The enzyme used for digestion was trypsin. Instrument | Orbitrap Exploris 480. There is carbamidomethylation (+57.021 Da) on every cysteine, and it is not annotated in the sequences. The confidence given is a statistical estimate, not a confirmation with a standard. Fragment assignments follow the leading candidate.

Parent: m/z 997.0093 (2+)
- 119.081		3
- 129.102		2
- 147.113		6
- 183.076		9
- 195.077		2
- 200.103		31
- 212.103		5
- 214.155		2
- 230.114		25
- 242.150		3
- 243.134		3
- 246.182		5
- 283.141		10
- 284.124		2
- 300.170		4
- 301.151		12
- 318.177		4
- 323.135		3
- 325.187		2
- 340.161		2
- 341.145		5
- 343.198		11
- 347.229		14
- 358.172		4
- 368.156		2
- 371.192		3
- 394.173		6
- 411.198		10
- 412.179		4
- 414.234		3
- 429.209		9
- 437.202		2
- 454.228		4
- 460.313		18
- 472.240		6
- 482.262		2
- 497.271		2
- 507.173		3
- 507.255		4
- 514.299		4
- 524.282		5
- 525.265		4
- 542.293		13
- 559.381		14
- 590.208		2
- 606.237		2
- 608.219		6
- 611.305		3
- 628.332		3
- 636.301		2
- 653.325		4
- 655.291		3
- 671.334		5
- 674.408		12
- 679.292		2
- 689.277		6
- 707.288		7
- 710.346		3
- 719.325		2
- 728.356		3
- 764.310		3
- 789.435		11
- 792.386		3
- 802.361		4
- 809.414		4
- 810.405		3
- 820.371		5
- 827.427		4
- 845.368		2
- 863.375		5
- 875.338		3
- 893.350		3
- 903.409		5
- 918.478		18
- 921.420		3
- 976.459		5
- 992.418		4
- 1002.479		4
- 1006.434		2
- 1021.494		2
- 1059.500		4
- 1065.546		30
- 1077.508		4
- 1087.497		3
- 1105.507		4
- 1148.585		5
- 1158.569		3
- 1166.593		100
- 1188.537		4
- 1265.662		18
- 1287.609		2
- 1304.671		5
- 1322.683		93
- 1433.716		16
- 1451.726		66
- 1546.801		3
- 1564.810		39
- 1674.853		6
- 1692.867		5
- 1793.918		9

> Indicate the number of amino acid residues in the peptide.
It contains 18 residues.

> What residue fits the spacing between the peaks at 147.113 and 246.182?
The interval measures 99.069 and matches valine (V), residue mass 99.068.

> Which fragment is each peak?
y_1-H2O 129.102, y_1 147.113, b_2-NH3 183.076, b_2 200.103, int. QT-H2O 212.103, int. QL-CO 214.155, int. QT 230.114, int. QL 242.150, int. LE 243.134, y_2 246.182, b_3-H2O 283.141, b_3-NH3 284.124, b_3 301.151, int. TQL-H2O 325.187, int. QTQ-H2O 340.161, int. TQL 343.198, y_3 347.229, int. QTQ 358.172, int. QLE 371.192, b_4-H2O 411.198, b_4-NH3 412.179, b_4 429.209, y_4 460.313, int. TQLE 472.240, int. FEDD 507.173, a_5 514.299, b_5-H2O 524.282, b_5-NH3 525.265, b_5 542.293, y_5 559.381, b_6-H2O 653.325, b_6 671.334, y_6 674.408, b_7-H2O 710.346, b_7 728.356, y_7 789.435, b_8-H2O 809.414, b_8-NH3 810.405, b_8 827.427, y_8 918.478, y_9 1065.546, y_10-H2O 1148.585, y_10 1166.593, y_11 1265.662, y_12-H2O 1304.671, y_12 1322.683, y_13-H2O 1433.716, y_13 1451.726, y_14-H2O 1546.801, y_14 1564.810, y_15-H2O 1674.853, y_15 1692.867, y_16 1793.918

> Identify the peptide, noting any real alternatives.
AQTQLEGVTFEDDVLTVK
Confidence: near certain, 99%

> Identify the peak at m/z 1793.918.
Identity of m/z 1793.918: y_16 - the last 16 residues (TQLEGVTFEDDVLTVK), charge 1+.

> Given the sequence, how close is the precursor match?
By calculation the m/z is 997.0099, which means an error of -0.6 ppm.

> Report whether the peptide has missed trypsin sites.
Missed cleavages: none.